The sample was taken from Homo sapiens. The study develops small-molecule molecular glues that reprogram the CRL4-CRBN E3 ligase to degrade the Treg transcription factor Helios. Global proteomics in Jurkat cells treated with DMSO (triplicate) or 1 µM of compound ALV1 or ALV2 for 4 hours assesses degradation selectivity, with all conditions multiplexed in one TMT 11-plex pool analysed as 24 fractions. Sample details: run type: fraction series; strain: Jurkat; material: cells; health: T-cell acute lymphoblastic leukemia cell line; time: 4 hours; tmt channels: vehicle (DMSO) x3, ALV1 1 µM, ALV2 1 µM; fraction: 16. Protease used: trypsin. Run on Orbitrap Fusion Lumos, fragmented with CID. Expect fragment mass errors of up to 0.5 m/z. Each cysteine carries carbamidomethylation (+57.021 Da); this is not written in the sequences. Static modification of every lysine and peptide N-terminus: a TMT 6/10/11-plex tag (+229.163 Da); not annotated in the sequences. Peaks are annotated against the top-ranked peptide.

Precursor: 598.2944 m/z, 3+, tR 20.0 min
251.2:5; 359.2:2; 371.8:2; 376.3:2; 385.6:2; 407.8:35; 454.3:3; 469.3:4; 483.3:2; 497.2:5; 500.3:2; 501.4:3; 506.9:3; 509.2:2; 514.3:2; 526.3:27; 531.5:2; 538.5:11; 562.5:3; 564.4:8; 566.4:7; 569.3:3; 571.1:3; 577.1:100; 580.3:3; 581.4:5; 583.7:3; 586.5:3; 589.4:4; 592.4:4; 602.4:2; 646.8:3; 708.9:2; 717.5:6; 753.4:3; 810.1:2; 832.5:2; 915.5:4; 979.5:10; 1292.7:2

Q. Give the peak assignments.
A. y5 (531.5), y6 +A (602.4), y7 +D (717.5), y8 +D (832.5), y9 +M[+15.9949] (979.5), y12 +PTD (1292.7), y12 2+ (646.8), b2 +RD (501.4), b2 2+ (251.2), b5 2+ +PTD (407.8), b12 2+ (753.4), y5-NH3 (514.3), y11-H2O 2+ (589.4), b3-H2O (580.3), b3-NH3 (581.4), b7 2+ or y10-H2O 2+ (538.5), prec-H2O 3+ (592.4)

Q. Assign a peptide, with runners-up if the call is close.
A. RDPTDM[+15.9949]DDAATALR - very strong, 99%

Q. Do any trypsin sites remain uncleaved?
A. Uncut after R1; total 1.

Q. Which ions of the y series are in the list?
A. y5, y6, y7, y8, y9 and y12.